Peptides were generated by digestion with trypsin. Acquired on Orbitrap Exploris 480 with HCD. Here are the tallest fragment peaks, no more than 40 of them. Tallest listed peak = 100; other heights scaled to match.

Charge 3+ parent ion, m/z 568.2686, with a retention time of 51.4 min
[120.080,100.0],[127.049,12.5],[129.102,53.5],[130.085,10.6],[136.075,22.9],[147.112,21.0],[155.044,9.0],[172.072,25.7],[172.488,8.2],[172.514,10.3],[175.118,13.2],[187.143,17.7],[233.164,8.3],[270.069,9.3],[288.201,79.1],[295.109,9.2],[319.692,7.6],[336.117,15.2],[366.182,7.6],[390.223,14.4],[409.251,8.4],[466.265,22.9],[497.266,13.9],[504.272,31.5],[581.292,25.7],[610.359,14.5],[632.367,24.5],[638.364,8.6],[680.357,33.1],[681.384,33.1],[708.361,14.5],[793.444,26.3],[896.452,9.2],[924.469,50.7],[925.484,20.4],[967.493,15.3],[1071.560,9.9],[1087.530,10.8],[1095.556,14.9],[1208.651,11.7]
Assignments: 120.080 -> imm. F, 129.102 -> y1-H2O, 680.357 -> y6, 793.444 -> y7, 172.072 -> b2, 581.292 -> y5, 466.265 -> y4, 136.075 -> imm. Y, 147.112 -> y1, 336.117 -> int(DGY), 130.085 -> y1-NH3, 270.069 -> b3-NH3, 155.044 -> b2-NH3
Leading candidate: GNDDTLFM[Oxidation]LVDGYVK [99%]
PTMs: oxidation on M8 | Formula: C75H115N17O26S | Calculated mass: 1701.7920 Da | Error: -4.7 ppm | Matched intensity: 44% | Cleavages seen: 6 of 14 | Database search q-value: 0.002 | Precursor neutral mass: 1701.784 Da | Order taken from the database: G1-N2, D3-M8, G12-V14